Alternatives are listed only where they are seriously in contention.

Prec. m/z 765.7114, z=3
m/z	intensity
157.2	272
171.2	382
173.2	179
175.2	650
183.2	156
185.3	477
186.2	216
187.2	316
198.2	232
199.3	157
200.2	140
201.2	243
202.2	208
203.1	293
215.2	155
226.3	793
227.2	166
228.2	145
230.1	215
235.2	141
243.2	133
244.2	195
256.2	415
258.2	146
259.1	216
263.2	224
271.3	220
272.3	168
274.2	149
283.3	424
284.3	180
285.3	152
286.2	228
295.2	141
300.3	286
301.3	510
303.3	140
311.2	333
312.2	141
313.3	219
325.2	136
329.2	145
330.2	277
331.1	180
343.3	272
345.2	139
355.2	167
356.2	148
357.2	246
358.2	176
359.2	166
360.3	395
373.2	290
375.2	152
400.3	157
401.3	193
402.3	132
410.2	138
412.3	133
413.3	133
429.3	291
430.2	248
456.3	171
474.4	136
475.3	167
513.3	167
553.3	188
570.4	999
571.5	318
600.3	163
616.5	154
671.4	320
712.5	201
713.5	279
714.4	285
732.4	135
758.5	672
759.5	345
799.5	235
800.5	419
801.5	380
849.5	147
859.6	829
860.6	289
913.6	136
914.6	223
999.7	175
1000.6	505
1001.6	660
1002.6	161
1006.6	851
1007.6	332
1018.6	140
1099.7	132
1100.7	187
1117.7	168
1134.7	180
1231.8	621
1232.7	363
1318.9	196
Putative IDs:
1) TTATSSSNVQSPQFTSTPIGQR [99%]
Modifications: none | Monoisotopic mass: 2294.1139 Da | Precursor error: -0.7 ppm | Share of listed intensity explained: 37% | Backbone bonds with an ion: 15 of 21 | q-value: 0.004 | From protein: Lamin-C isoform X1 (LOC413222, A0A7M7IPV2) | Species: Apis mellifera | Measured neutral mass: 2294.112 Da | Stretches of unproven order: S5-V9, P18-I19
Peak identities:
  157.2 y1-18
  175.2 y1
  203.1 b2
  256.2 b3-18
  274.2 b3
  303.3 y2
  343.3 y3-17
  357.2 b4-18
  360.3 y3
  375.2 b4
  570.4 y5
  571.5 y5 13C
  616.5 y11^2
  671.4 y6
  732.4 b8-18
  758.5 y7
  759.5 y7 13C
  849.5 b9
  859.6 y8
  860.6 y8 13C
  1006.6 y9
  1007.6 y9 13C
  1117.7 y10-17
  1134.7 y10
  1231.8 y11
  1232.7 y11 13C
  1318.9 y12

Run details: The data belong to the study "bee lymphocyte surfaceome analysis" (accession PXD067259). Species sampled: Apis mellifera. Recorded for this sample: material: hemocytes; extract: cell-surface tryptic shaving peptides. Digestion was done with trypsin. Note that the data were acquired on Orbitrap Exploris 240 with HCD fragmentation. Expect fragment mass errors of up to 0.5 m/z.